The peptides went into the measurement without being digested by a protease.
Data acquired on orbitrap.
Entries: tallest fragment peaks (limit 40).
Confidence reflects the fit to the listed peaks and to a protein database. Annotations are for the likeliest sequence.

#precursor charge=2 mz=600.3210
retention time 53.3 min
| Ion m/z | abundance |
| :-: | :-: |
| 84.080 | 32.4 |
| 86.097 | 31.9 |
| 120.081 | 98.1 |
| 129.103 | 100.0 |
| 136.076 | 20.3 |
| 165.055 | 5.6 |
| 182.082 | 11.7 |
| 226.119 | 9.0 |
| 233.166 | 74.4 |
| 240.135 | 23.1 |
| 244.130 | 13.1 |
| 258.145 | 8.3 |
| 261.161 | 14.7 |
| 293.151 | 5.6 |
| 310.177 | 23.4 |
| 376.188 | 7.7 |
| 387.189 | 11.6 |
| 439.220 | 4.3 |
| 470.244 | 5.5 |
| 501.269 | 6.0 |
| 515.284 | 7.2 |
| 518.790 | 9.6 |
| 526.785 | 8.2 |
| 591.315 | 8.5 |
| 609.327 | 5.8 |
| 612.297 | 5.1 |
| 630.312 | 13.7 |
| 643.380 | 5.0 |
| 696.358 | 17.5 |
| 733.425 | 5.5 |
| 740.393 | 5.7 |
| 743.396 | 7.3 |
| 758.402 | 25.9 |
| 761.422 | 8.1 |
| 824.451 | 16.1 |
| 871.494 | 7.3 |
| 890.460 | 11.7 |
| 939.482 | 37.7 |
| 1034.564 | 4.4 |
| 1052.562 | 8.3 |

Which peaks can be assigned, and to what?
imm(K-NH3) = 84.080, imm(L/I) = 86.097, imm(F) = 120.081, imm(Y) = 136.076, y1 = 182.082, a2 = 233.166, internal-EK-H2O = 240.135, internal-DK = 244.130, internal-EK = 258.145, b2 = 261.161, y2-NH3 = 293.151, y2 = 310.177, b3 = 376.188, internal-SGLE = 387.189, y3 = 439.220, y8 2+ = 470.244, b9-NH3 2+ = 501.269, y9 2+ = 526.785, b5 = 591.315, y5 = 609.327, y6 = 696.358, a7 = 733.425, b7 = 761.422, y7 = 824.451, b8 = 890.460, y8 = 939.482, y9-H2O = 1034.564, y9 = 1052.562

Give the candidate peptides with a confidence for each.
#1 FLDKSGLEKY 0.99

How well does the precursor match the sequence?
The theoretical value, m/z 600.3190, yields a relative error of +3.4 ppm.

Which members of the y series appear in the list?
y1, y2, y3, y5, y6, y7, y8 and y9.

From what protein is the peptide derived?
Class E basic helix-loop-helix protein 41 (BHLHE41, Q9C0J9), residues 366 to 375.

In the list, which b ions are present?
b2, b3, b5, b7 and b8.